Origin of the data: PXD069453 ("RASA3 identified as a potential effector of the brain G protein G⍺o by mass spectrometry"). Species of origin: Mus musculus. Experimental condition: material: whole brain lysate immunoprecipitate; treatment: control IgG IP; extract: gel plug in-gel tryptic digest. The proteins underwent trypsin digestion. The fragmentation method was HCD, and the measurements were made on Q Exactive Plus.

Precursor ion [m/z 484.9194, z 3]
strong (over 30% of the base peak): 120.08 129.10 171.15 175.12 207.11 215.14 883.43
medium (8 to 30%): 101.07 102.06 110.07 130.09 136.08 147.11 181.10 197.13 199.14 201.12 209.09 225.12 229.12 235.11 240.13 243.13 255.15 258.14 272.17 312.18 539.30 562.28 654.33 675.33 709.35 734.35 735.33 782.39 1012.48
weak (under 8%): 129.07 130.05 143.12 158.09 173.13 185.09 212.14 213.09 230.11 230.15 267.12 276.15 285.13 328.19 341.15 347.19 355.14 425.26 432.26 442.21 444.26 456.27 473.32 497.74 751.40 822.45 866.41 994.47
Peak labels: a2 (171.15), y7 (883.43), y1 (175.12), imm. H (110.07), imm. E (102.06), y5 (654.33), y8 (1012.48), b2 (199.14), y2 (312.18), y6 (782.39), y4 (539.30), imm. Q (101.07), y8-18 (994.47), y7-17 (866.41), y8-18^2 (497.74), b3 (328.19), y3 (425.26), y1-17 (158.09)
Rank 1: VVELETQDNIHR [0.99]
Mods: none
Calculated mass: 1451.7369 Da
Precursor error: -0.3 ppm
Share of listed intensity explained: 38%
Bonds covered: 10 of 11
Source protein: Ecotropic viral integration site 5 like (Evi5l, H3BKQ3)
Protein positions: 594-605
Organism: Mus musculus
Neutral mass: 1451.736 Da
Residues whose order the peaks leave open: none